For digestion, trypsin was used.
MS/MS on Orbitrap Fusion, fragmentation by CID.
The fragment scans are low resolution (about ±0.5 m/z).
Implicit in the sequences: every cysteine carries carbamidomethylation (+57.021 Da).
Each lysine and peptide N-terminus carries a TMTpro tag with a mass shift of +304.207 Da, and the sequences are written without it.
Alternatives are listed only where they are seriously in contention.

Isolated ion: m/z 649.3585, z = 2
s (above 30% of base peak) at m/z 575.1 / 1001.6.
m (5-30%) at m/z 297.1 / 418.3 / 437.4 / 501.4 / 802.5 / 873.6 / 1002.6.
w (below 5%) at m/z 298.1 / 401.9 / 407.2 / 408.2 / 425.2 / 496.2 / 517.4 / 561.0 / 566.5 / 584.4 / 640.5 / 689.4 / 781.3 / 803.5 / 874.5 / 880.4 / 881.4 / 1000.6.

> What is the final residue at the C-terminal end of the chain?
It is methionine (M).

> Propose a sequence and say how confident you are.
IVGDLAQFM
Reliability: 99%

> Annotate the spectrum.
297.1: y2
425.2: y3
880.4: y8
418.3: b1
517.4: b2
689.4: b4
802.5: b5
873.6: b6
1001.6: b7
407.2: y3-H2O
640.5: prec-H2O^2
803.5: b5 isotope
874.5: b6 isotope
881.4: y8 isotope
1002.6: b7 isotope

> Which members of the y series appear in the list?
y2, y3 and y8.

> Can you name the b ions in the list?
b1, b2, b4, b5, b6 and b7.